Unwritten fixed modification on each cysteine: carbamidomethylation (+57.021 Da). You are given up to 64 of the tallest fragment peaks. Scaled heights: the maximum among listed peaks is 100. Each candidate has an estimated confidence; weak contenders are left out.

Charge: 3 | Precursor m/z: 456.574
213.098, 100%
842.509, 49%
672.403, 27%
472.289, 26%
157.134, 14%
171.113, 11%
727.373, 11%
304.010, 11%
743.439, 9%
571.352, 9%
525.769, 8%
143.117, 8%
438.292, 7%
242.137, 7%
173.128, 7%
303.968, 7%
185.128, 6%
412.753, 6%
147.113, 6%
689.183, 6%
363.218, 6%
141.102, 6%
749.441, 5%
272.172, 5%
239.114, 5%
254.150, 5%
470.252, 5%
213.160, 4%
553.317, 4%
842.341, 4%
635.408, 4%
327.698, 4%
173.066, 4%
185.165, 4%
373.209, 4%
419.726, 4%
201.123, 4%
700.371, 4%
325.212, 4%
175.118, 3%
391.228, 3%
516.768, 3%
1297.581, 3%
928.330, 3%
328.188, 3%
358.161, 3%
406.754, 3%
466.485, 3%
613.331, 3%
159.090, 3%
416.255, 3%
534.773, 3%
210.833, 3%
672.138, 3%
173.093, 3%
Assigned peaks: {"y1 +R": 175.12, "y3 +LQ": 416.26, "y4 +H": 553.32, "y7(2+) +GLD": 419.73, "y8(2+) +T": 470.25, "y9(2+) +E": 534.77, "y9-H2O(2+)": 525.77, "a2": 272.17, "imm(W)": 159.09}
Proposed peptide: LWETGLDHLQR (prob. 0.90)
PTMs: none
Intensity explained: 8%
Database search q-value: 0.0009
Species: Danio rerio

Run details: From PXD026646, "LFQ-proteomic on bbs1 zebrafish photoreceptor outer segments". The sample is from Danio rerio. Sample conditions: material: photoreceptor outer segments (retina); genotype: bbs1 knockout; time: adult, 5 months; extract: sucrose gradient enriched outer segments. Digestion enzyme: trypsin. Recorded with HCD fragmentation (instrument: Q Exactive HF).